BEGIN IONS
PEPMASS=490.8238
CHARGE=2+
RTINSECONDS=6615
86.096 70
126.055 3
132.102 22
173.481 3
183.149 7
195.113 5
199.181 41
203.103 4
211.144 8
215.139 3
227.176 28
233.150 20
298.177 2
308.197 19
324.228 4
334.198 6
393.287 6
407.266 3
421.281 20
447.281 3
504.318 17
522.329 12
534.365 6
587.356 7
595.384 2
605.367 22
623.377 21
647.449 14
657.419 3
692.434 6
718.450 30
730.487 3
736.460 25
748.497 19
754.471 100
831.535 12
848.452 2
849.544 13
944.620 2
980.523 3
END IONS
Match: LIPPILTTL (confident, 99%)
Modifications: none
Formula: C48H85N9O12
Calculated monoisotopic mass: 979.6318 Da
Explained intensity: 83%
Bond coverage: 7 of 8
From protein: NADH-ubiquinone oxidoreductase chain 5 (MT-ND5, P03915)
Protein positions: 15-23
Residues the ladder does not order: none
Peak identities:
| m/z | ion |
|---|---|
| 132.102 | y1 |
| 233.150 | y2 |
| 334.198 | y3 |
| 447.281 | y4 |
| 657.419 | y6 |
| 754.471 | y7 |
| 227.176 | b2 |
| 324.228 | b3 |
| 421.281 | b4 |
| 534.365 | b5 |
| 647.449 | b6 |
| 748.497 | b7 |
| 849.544 | b8 |
| 215.139 | y2-H2O |
| 736.460 | y7-H2O |
| 730.487 | b7-H2O |
| 831.535 | b8-H2O |
| 199.181 | a2 |
| 393.287 | a4 |
| 183.149 | internal IP-CO |
| 195.113 | internal PP |
| 203.103 | internal TT |
| 211.144 | internal IP |
| 308.197 | internal IPP |
| 522.329 | internal PPILT |
| 623.377 | internal PPILTT |
| 86.096 | imm(L/I) |

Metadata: This one is from Homo sapiens. Sample details: run type: fraction series; strain: SK-N-MC expressing HLA-A*02:01; material: cells; health: Ewing sarcoma; treatment: untreated; extract: HLA class I peptides (bb7.2 immunoprecipitation); fraction: 5. Keep in mind that nobody digested this sample with a protease before measuring it. Source instrument: Orbitrap Fusion.